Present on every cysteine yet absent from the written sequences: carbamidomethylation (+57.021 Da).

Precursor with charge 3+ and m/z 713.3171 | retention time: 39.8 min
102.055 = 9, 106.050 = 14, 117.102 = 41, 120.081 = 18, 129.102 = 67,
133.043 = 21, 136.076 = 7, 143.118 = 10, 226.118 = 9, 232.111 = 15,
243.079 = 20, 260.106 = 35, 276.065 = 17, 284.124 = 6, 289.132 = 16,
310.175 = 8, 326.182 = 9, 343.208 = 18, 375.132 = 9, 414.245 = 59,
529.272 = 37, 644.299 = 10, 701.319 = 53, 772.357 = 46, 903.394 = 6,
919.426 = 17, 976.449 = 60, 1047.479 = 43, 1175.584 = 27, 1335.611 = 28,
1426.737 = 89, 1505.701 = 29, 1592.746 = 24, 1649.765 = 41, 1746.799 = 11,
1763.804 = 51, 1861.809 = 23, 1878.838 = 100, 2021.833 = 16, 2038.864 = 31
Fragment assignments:
* 343.21 = y(3)
* 414.25 = y(4)
* 529.27 = y(5)
* 644.30 = y(6)
* 701.32 = y(7)
* 772.36 = y(8)
* 919.43 = y(9)
* 976.45 = y(10)
* 1047.48 = y(11)
* 1175.58 = y(12)
* 1335.61 = y(13)
* 1505.70 = y(15)
* 1592.75 = y(16)
* 1649.77 = y(17)
* 1763.80 = y(18)
* 1878.84 = y(19)
* 2038.86 = y(20)
* 260.11 = b(2)
* 375.13 = b(3)
* 326.18 = y(3)-NH3
* 1861.81 = y(19)-NH3
* 2021.83 = y(20)-NH3
* 232.11 = a(2)
* 276.07 = internal CD
* 284.12 = internal DAP
* 289.13 = internal CK
* 120.08 = imm F
* 133.04 = imm C(cam)
Candidate sequences:
  VCDNGSGLCKAGFAGDDAPRA | 0.99
PTMs: only the fixed ones
Formula: C86H136N28O32S2
Calculated mass: 2136.9317 Da
Matched intensity: 75%

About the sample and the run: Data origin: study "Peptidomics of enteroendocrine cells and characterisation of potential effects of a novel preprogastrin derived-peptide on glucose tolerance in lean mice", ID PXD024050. Organism of origin: Mus musculus. Which protease was used? None; the peptides were measured undigested. What were the spectra measured on? Q Exactive.